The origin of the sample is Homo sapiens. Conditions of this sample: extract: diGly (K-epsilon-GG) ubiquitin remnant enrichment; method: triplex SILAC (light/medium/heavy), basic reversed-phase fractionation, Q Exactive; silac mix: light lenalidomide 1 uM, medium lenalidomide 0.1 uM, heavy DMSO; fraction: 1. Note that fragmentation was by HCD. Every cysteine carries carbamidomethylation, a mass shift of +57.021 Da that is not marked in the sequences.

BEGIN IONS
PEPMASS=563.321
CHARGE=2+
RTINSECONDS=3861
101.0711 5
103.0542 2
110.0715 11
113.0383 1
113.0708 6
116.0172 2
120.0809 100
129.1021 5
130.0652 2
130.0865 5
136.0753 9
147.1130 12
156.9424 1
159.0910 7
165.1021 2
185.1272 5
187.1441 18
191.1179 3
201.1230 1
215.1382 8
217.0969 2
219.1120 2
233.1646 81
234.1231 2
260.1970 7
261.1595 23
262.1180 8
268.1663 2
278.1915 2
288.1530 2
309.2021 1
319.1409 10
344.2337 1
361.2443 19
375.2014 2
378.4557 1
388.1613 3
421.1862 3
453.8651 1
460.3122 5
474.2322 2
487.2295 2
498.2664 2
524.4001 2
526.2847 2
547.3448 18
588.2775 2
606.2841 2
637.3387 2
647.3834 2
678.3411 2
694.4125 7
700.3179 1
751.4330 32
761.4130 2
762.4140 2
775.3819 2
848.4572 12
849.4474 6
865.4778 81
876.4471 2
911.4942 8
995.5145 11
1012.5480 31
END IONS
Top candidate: IFNGFSVTLK [99%]
Formula: C54H84N12O14
Calculated monoisotopic mass: 1124.6230 Da
From protein: Solute carrier family 25 member 3 (SLC25A3, Q00325)
Protein positions: 103-112
Organism: Homo sapiens
Observed mass: 1124.627 Da
Fragment matches:
m/z 120.0809: immonium F
m/z 129.1021: y1-H2O
m/z 130.0865: y1-NH3
m/z 147.1130: y1
m/z 187.1441: int. TL-CO
m/z 201.1230: int. VT
m/z 215.1382: int. TL
m/z 233.1646: a2
m/z 234.1231: int. FN-CO
m/z 260.1970: y2
m/z 261.1595: b2
m/z 262.1180: int. FN
m/z 288.1530: int. SVT
m/z 319.1409: int. FNG
m/z 361.2443: y3
m/z 375.2014: b3
m/z 460.3122: y4
m/z 498.2664: y9-NH3++
m/z 547.3448: y5
m/z 694.4125: y6
m/z 751.4330: y7
m/z 848.4572: y8-NH3
m/z 865.4778: y8
m/z 995.5145: y9-NH3
m/z 1012.5480: y9